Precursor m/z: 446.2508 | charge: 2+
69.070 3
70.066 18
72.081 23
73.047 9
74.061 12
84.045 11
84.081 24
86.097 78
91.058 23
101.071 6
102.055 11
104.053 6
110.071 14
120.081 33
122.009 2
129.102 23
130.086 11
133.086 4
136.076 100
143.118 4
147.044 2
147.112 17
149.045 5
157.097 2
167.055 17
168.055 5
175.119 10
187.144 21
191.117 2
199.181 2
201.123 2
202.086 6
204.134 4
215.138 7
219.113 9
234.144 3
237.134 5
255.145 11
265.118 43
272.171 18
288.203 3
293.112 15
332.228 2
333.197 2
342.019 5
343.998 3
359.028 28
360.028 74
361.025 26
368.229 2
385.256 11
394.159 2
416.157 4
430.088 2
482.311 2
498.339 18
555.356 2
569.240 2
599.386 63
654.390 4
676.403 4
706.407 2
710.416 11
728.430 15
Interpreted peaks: 175.119 = y1 +R | 272.171 = y2 +P | 385.256 = y3 +L | 498.339 = y4 +L | 599.386 = y5 +T | 728.430 = y6 +E | 293.112 = b2 +YE | 394.159 = b3 +T | 255.145 = y2-NH3 | 368.229 = y3-NH3 | 710.416 = y6-H2O | 265.118 = a2 | 187.144 = internal-TL-CO | 215.138 = internal-TL | 70.066 = immonium P | 74.061 = immonium T | 84.045 = immonium E-H2O | 86.097 = immonium L/I | 102.055 = immonium E | 136.076 = immonium Y
Peptide candidates: {"YETLLPR": "99%"}
Modifications: none
Chemical formula: C41H66N10O12
Error: +1.0 ppm
Intensity explained: 53%
Bond coverage: 6 of 6
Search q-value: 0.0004
From protein: Alpha-1,3-mannosyltransferase MNN1 (MNN1, P39106)
Position in protein: 473-479
Organism: Saccharomyces cerevisiae

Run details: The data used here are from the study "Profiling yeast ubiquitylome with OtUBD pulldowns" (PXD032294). The sample under study is from Saccharomyces cerevisiae. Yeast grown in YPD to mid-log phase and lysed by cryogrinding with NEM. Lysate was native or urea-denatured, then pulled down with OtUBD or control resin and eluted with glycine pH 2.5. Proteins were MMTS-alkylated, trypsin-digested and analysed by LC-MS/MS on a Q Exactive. The proteins had been digested by trypsin. Measurements were performed with Q Exactive as the instrument.